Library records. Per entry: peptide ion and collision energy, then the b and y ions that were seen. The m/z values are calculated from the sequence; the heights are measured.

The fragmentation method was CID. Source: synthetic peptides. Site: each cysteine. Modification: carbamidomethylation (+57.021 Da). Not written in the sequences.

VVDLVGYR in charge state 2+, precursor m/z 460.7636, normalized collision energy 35
```text
MZ 175.119 INT 1.45 [y1]
MZ 199.144 INT 25.27 [b2]
MZ 304.182 INT 0.05 [y5++]
MZ 314.171 INT 11.76 [b3]
MZ 338.182 INT 6.87 [y2]
MZ 361.695 INT 0.43 [y6++]
MZ 395.204 INT 51.56 [y3]
MZ 411.229 INT 0.82 [y7++]
MZ 427.255 INT 24.84 [b4]
MZ 494.272 INT 30.79 [y4]
MZ 526.324 INT 31.79 [b5]
MZ 583.345 INT 4.20 [b6]
MZ 607.356 INT 10.78 [y5]
MZ 722.383 INT 100.00 [y6]
MZ 746.408 INT 2.20 [b7]
MZ 821.452 INT 2.92 [y7]
```

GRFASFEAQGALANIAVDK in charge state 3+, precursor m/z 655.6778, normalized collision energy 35
```text
MZ 214.130 INT 0.63 [b2]
MZ 260.137 INT 0.68 [b5++]
MZ 262.140 INT 19.54 [y2]
MZ 330.190 INT 0.35 [y6++]
MZ 333.672 INT 0.67 [b6++]
MZ 361.198 INT 38.45 [b3]
MZ 361.208 INT 38.45 [y3]
MZ 398.193 INT 3.64 [b7++]
MZ 422.250 INT 5.87 [y8++]
MZ 432.235 INT 30.22 [b4]
MZ 432.245 INT 30.22 [y4]
MZ 433.711 INT 16.44 [b8++]
MZ 457.769 INT 4.56 [y9++]
MZ 486.280 INT 7.96 [y10++]
MZ 497.741 INT 21.64 [b9++]
MZ 519.267 INT 4.20 [b5]
MZ 526.251 INT 19.70 [b10++]
MZ 545.329 INT 13.78 [y5]
MZ 550.309 INT 10.18 [y11++]
MZ 561.770 INT 65.58 [b11++]
MZ 585.828 INT 8.61 [y12++]
MZ 618.312 INT 68.36 [b12++]
MZ 650.349 INT 0.21 [y13++]
MZ 659.372 INT 2.39 [y6]
MZ 666.336 INT 2.82 [b6]
MZ 710.852 INT 17.16 [b14++]
MZ 723.883 INT 1.37 [y14++]
MZ 730.409 INT 100.00 [y7]
MZ 767.394 INT 23.97 [b15++]
MZ 767.399 INT 23.97 [y15++]
MZ 795.378 INT 23.39 [b7]
MZ 802.913 INT 86.47 [b16++]
MZ 802.918 INT 86.47 [y16++]
MZ 843.493 INT 72.80 [y8]
MZ 852.447 INT 82.32 [b17++]
MZ 866.416 INT 11.79 [b8]
MZ 876.452 INT 4.35 [y17++]
MZ 909.960 INT 13.48 [b18++]
MZ 914.531 INT 13.34 [y9]
MZ 954.502 INT 2.41 [y18++]
MZ 971.552 INT 41.06 [y10]
MZ 994.474 INT 10.21 [b9]
MZ 1051.496 INT 2.66 [b10]
MZ 1099.611 INT 3.51 [y11]
MZ 1122.533 INT 4.97 [b11]
MZ 1170.648 INT 0.98 [y12]
MZ 1235.617 INT 0.37 [b12]
MZ 1299.690 INT 0.25 [y13]
MZ 1306.654 INT 0.12 [b13]
MZ 1420.697 INT 0.06 [b14]
```

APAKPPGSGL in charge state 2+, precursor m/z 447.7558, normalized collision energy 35
```text
MZ 132.102 INT 0.35 [y1]
MZ 169.097 INT 6.92 [b2]
MZ 189.123 INT 1.63 [y2]
MZ 240.134 INT 4.30 [b3]
MZ 276.155 INT 0.58 [y3]
MZ 310.182 INT 0.09 [b7++]
MZ 328.192 INT 0.09 [y7++]
MZ 333.177 INT 0.33 [y4]
MZ 353.698 INT 0.91 [b8++]
MZ 363.711 INT 2.78 [y8++]
MZ 368.229 INT 6.88 [b4]
MZ 382.208 INT 3.69 [b9++]
MZ 412.237 INT 100.00 [y9++]
MZ 430.230 INT 5.59 [y5]
MZ 465.282 INT 0.37 [b5]
MZ 527.282 INT 17.72 [y6]
MZ 562.335 INT 0.39 [b6]
MZ 619.356 INT 1.12 [b7]
MZ 655.377 INT 7.78 [y7]
MZ 706.388 INT 3.12 [b8]
MZ 726.414 INT 31.67 [y8]
MZ 763.410 INT 2.21 [b9]
MZ 823.467 INT 1.72 [y9]
```

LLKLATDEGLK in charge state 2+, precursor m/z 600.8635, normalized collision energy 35
```text
MZ 227.175 INT 10.87 [b2]
MZ 260.197 INT 4.68 [y2]
MZ 270.199 INT 3.83 [b5++]
MZ 281.148 INT 0.72 [y5++]
MZ 317.218 INT 11.42 [y3]
MZ 331.671 INT 1.81 [y6++]
MZ 355.270 INT 11.37 [b3]
MZ 367.190 INT 1.35 [y7++]
MZ 378.237 INT 0.33 [b7++]
MZ 423.732 INT 1.90 [y8++]
MZ 446.261 INT 32.28 [y4]
MZ 468.354 INT 44.82 [b4]
MZ 471.269 INT 5.51 [b9++]
MZ 487.779 INT 100.00 [y9++]
MZ 539.392 INT 14.40 [b5]
MZ 544.322 INT 25.71 [y10++]
MZ 561.288 INT 11.00 [y5]
MZ 640.439 INT 5.23 [b6]
MZ 662.336 INT 22.99 [y6]
MZ 733.373 INT 74.27 [y7]
MZ 755.466 INT 24.10 [b7]
MZ 846.457 INT 83.64 [y8]
MZ 884.509 INT 10.27 [b8]
MZ 941.530 INT 5.87 [b9]
MZ 974.552 INT 27.22 [y9]
MZ 1054.614 INT 9.93 [b10]
MZ 1087.636 INT 0.90 [y10]
```

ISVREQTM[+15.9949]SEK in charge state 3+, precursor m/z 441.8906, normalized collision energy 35
```text
MZ 147.113 INT 0.40 [y1]
MZ 201.123 INT 9.32 [b2]
MZ 228.650 INT 0.37 [b4++]
MZ 255.615 INT 0.16 [y4++]
MZ 276.155 INT 0.12 [y2]
MZ 293.171 INT 0.21 [b5++]
MZ 300.192 INT 0.14 [b3]
MZ 306.139 INT 0.55 [y5++]
MZ 357.201 INT 0.94 [b6++]
MZ 363.187 INT 0.88 [y3]
MZ 370.168 INT 0.15 [y6++]
MZ 407.725 INT 0.69 [b7++]
MZ 456.293 INT 0.16 [b4]
MZ 481.242 INT 0.56 [b8++]
MZ 510.223 INT 1.40 [y4]
MZ 512.740 INT 6.20 [y8++]
MZ 524.758 INT 0.39 [b9++]
MZ 562.274 INT 100.00 [y9++]
MZ 585.336 INT 0.26 [b5]
MZ 589.280 INT 0.84 [b10++]
MZ 605.790 INT 91.94 [y10++]
MZ 611.271 INT 12.26 [y5]
MZ 713.394 INT 0.30 [b6]
MZ 739.329 INT 0.17 [y6]
MZ 814.442 INT 0.13 [b7]
MZ 868.372 INT 0.23 [y7]
MZ 961.477 INT 0.07 [b8]
MZ 1048.509 INT 0.02 [b9]
```

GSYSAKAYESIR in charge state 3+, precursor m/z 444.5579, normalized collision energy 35
```text
MZ 145.061 INT 5.17 [b2]
MZ 175.119 INT 1.34 [y1]
MZ 188.121 INT 0.46 [y3++]
MZ 252.642 INT 0.82 [y4++]
MZ 288.203 INT 1.27 [y2]
MZ 297.648 INT 0.43 [b6++]
MZ 308.124 INT 2.05 [b3]
MZ 333.166 INT 0.44 [b7++]
MZ 334.174 INT 4.04 [y5++]
MZ 369.693 INT 1.20 [y6++]
MZ 375.235 INT 10.08 [y3]
MZ 395.156 INT 5.14 [b4]
MZ 414.698 INT 5.31 [b8++]
MZ 433.740 INT 5.07 [y7++]
MZ 466.193 INT 0.98 [b5]
MZ 469.259 INT 21.90 [y8++]
MZ 479.219 INT 4.85 [b9++]
MZ 504.278 INT 12.56 [y4]
MZ 512.775 INT 44.90 [y9++]
MZ 522.735 INT 0.69 [b10++]
MZ 579.277 INT 0.48 [b11++]
MZ 594.288 INT 100.00 [b6]
MZ 594.306 INT 100.00 [y10++]
MZ 637.822 INT 0.35 [y11++]
MZ 665.325 INT 1.76 [b7]
MZ 667.341 INT 2.04 [y5]
MZ 738.378 INT 1.23 [y6]
MZ 828.389 INT 0.83 [b8]
MZ 866.473 INT 0.04 [y7]
MZ 937.510 INT 0.02 [y8]
MZ 957.431 INT 0.07 [b9]
MZ 1044.463 INT 0.06 [b10]
```

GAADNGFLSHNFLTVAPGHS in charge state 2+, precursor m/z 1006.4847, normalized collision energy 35
```text
MZ 300.130 INT 0.97 [y3]
MZ 315.130 INT 0.40 [b4]
MZ 397.183 INT 45.17 [y4]
MZ 429.173 INT 1.56 [b5]
MZ 468.220 INT 32.59 [y5]
MZ 486.194 INT 0.92 [b6]
MZ 567.289 INT 4.05 [y6]
MZ 590.299 INT 0.41 [y11++]
MZ 616.278 INT 1.74 [b12++]
MZ 633.263 INT 1.20 [b7]
MZ 668.336 INT 11.09 [y7]
MZ 690.357 INT 1.03 [y13++]
MZ 723.344 INT 0.71 [b14++]
MZ 746.347 INT 1.70 [b8]
MZ 763.891 INT 2.86 [y14++]
MZ 772.878 INT 0.81 [b15++]
MZ 781.420 INT 7.57 [y8]
MZ 792.402 INT 3.34 [y15++]
MZ 808.397 INT 1.10 [b16++]
MZ 833.379 INT 3.13 [b9]
MZ 849.423 INT 20.20 [y16++]
MZ 856.923 INT 1.47 [b17++]
MZ 885.434 INT 1.37 [b18++]
MZ 906.937 INT 4.72 [y17++]
MZ 928.489 INT 9.01 [y9]
MZ 942.455 INT 6.23 [y18++]
MZ 953.963 INT 30.79 [b19++]
MZ 970.438 INT 14.43 [b10]
MZ 977.974 INT 56.01 [y19++]
MZ 1042.532 INT 7.62 [y10]
MZ 1084.481 INT 6.57 [b11]
MZ 1179.591 INT 11.21 [y11]
MZ 1231.549 INT 10.80 [b12]
MZ 1266.623 INT 19.20 [y12]
MZ 1344.633 INT 25.05 [b13]
MZ 1379.707 INT 10.99 [y13]
MZ 1445.681 INT 8.39 [b14]
MZ 1526.775 INT 20.06 [y14]
MZ 1544.749 INT 52.83 [b15]
MZ 1583.797 INT 1.97 [y15]
MZ 1615.786 INT 100.00 [b16]
MZ 1697.839 INT 0.68 [y16]
MZ 1712.839 INT 1.05 [b17]
MZ 1769.861 INT 3.14 [b18]
MZ 1812.866 INT 0.09 [y17]
```

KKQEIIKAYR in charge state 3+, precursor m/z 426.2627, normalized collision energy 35
```text
MZ 129.102 INT 10.30 [b2++]
MZ 175.119 INT 7.12 [y1]
MZ 193.132 INT 0.29 [b3++]
MZ 205.113 INT 5.93 [y3++]
MZ 257.197 INT 2.68 [b2]
MZ 269.161 INT 7.70 [y4++]
MZ 314.195 INT 2.66 [b5++]
MZ 325.703 INT 6.08 [y5++]
MZ 338.182 INT 7.03 [y2]
MZ 370.737 INT 5.86 [b6++]
MZ 382.245 INT 18.88 [y6++]
MZ 385.256 INT 4.25 [b3]
MZ 409.219 INT 40.75 [y3]
MZ 434.784 INT 1.12 [b7++]
MZ 446.766 INT 4.03 [y7++]
MZ 470.303 INT 2.40 [b8++]
MZ 510.795 INT 18.08 [y8++]
MZ 514.298 INT 6.05 [b4]
MZ 537.314 INT 27.66 [y4]
MZ 551.835 INT 3.63 [b9++]
MZ 574.843 INT 100.00 [y9++]
MZ 627.382 INT 3.72 [b5]
MZ 650.398 INT 7.06 [y5]
MZ 740.466 INT 4.92 [b6]
MZ 763.482 INT 1.64 [y6]
MZ 868.561 INT 0.12 [b7]
MZ 892.525 INT 2.37 [y7]
MZ 1020.584 INT 1.20 [y8]
```

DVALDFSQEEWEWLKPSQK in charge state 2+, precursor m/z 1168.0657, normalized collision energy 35
```text
MZ 362.203 INT 4.45 [y3]
MZ 399.224 INT 2.20 [b4]
MZ 459.256 INT 95.85 [y4]
MZ 514.251 INT 4.37 [b5]
MZ 587.351 INT 50.59 [y5]
MZ 601.322 INT 0.89 [y9++]
MZ 661.319 INT 7.55 [b6]
MZ 665.843 INT 0.18 [y10++]
MZ 700.435 INT 24.05 [y6]
MZ 730.364 INT 3.31 [y11++]
MZ 748.351 INT 5.39 [b7]
MZ 794.394 INT 2.02 [y12++]
MZ 837.910 INT 11.30 [y13++]
MZ 876.410 INT 5.02 [b8]
MZ 886.515 INT 62.21 [y7]
MZ 911.444 INT 100.00 [y14++]
MZ 938.941 INT 0.66 [b15++]
MZ 968.957 INT 30.49 [y15++]
MZ 987.468 INT 5.09 [b16++]
MZ 1005.452 INT 15.52 [b9]
MZ 1015.557 INT 37.70 [y8]
MZ 1030.984 INT 1.72 [b17++]
MZ 1061.018 INT 53.47 [y17++]
MZ 1095.013 INT 2.70 [b18++]
MZ 1110.552 INT 62.35 [y18++]
MZ 1134.495 INT 17.66 [b10]
MZ 1201.636 INT 46.70 [y9]
MZ 1320.574 INT 17.25 [b11]
MZ 1330.679 INT 36.87 [y10]
MZ 1449.617 INT 32.35 [b12]
MZ 1459.722 INT 34.03 [y11]
MZ 1587.780 INT 14.84 [y12]
MZ 1635.696 INT 26.78 [b13]
MZ 1674.812 INT 42.31 [y13]
MZ 1748.780 INT 46.39 [b14]
MZ 1821.881 INT 14.94 [y14]
MZ 1876.875 INT 4.03 [b15]
MZ 1936.908 INT 17.70 [y15]
MZ 1973.928 INT 1.05 [b16]
```

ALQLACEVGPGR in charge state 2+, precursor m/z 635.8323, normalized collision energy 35
```text
MZ 185.128 INT 0.95 [b2]
MZ 232.140 INT 0.60 [y2]
MZ 313.187 INT 15.20 [b3]
MZ 329.193 INT 44.38 [y3]
MZ 386.215 INT 100.00 [y4]
MZ 423.200 INT 0.43 [y8++]
MZ 426.271 INT 10.86 [b4]
MZ 485.283 INT 20.53 [y5]
MZ 497.308 INT 26.71 [b5]
MZ 543.772 INT 38.09 [y10++]
MZ 600.314 INT 1.71 [y11++]
MZ 614.326 INT 13.18 [y6]
MZ 657.339 INT 6.82 [b6]
MZ 774.356 INT 51.61 [y7]
MZ 786.381 INT 15.31 [b7]
MZ 845.393 INT 38.18 [y8]
MZ 885.450 INT 75.78 [b8]
MZ 942.471 INT 49.15 [b9]
MZ 958.477 INT 26.90 [y9]
MZ 1039.524 INT 0.86 [b10]
MZ 1086.536 INT 3.20 [y10]
MZ 1096.546 INT 4.59 [b11]
```

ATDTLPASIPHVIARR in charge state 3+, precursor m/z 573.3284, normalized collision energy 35
```text
MZ 166.114 INT 0.09 [y2++]
MZ 173.092 INT 1.16 [b2]
MZ 175.119 INT 0.44 [y1]
MZ 258.174 INT 0.41 [y4++]
MZ 288.119 INT 0.97 [b3]
MZ 331.220 INT 0.20 [y2]
MZ 376.238 INT 0.16 [y6++]
MZ 389.167 INT 2.24 [b4]
MZ 402.257 INT 1.43 [y3]
MZ 481.306 INT 1.17 [y8++]
MZ 502.251 INT 22.47 [b5]
MZ 524.822 INT 1.07 [y9++]
MZ 560.341 INT 0.90 [y10++]
MZ 599.304 INT 0.15 [b6]
MZ 608.867 INT 100.00 [y11++]
MZ 614.410 INT 0.92 [y5]
MZ 658.864 INT 0.59 [b13++]
MZ 665.409 INT 7.81 [y12++]
MZ 670.341 INT 0.59 [b7]
MZ 694.383 INT 0.47 [b14++]
MZ 715.933 INT 6.83 [y13++]
MZ 751.469 INT 3.66 [y6]
MZ 757.373 INT 1.24 [b8]
MZ 773.447 INT 24.28 [y14++]
MZ 823.970 INT 0.46 [y15++]
MZ 848.521 INT 0.36 [y7]
MZ 870.457 INT 0.31 [b9]
MZ 961.605 INT 0.31 [y8]
MZ 1048.637 INT 0.20 [y9]
```

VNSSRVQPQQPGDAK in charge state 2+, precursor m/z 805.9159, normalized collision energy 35
```text
MZ 301.151 INT 0.33 [b3]
MZ 333.177 INT 1.62 [y3]
MZ 372.188 INT 0.59 [y7++]
MZ 386.209 INT 0.32 [b7++]
MZ 388.183 INT 0.52 [b4]
MZ 390.198 INT 1.94 [y4]
MZ 420.714 INT 0.20 [y8++]
MZ 434.735 INT 0.73 [b8++]
MZ 487.251 INT 57.32 [y5]
MZ 534.278 INT 1.46 [y10++]
MZ 544.284 INT 5.00 [b5]
MZ 611.320 INT 1.92 [b11++]
MZ 612.328 INT 3.74 [y11++]
MZ 615.310 INT 4.84 [y6]
MZ 643.352 INT 6.46 [b6]
MZ 655.844 INT 1.07 [y12++]
MZ 697.345 INT 8.33 [b13++]
MZ 699.360 INT 7.78 [y13++]
MZ 732.863 INT 5.47 [b14++]
MZ 743.368 INT 6.98 [y7]
MZ 756.382 INT 4.82 [y14++]
MZ 771.411 INT 82.18 [b7]
MZ 840.421 INT 51.07 [y8]
MZ 868.464 INT 1.51 [b8]
MZ 968.480 INT 4.89 [y9]
MZ 996.522 INT 19.98 [b9]
MZ 1067.548 INT 5.98 [y10]
MZ 1124.581 INT 100.00 [b10]
MZ 1221.633 INT 0.95 [b11]
MZ 1223.649 INT 0.25 [y11]
MZ 1278.655 INT 2.95 [b12]
MZ 1310.681 INT 0.83 [y12]
MZ 1393.682 INT 64.99 [b13]
MZ 1397.713 INT 0.90 [y13]
MZ 1464.719 INT 5.37 [b14]
MZ 1511.756 INT 0.23 [y14]
```

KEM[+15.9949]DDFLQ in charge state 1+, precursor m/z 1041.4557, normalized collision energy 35
```text
MZ 405.180 INT 3.74 [b3]
MZ 407.229 INT 0.59 [y3]
MZ 520.207 INT 23.38 [b4]
MZ 522.256 INT 0.36 [y4]
MZ 635.234 INT 33.13 [b5]
MZ 637.283 INT 2.06 [y5]
MZ 782.303 INT 30.54 [b6]
MZ 784.318 INT 4.35 [y6]
MZ 895.387 INT 100.00 [b7]
MZ 913.361 INT 7.48 [y7]
```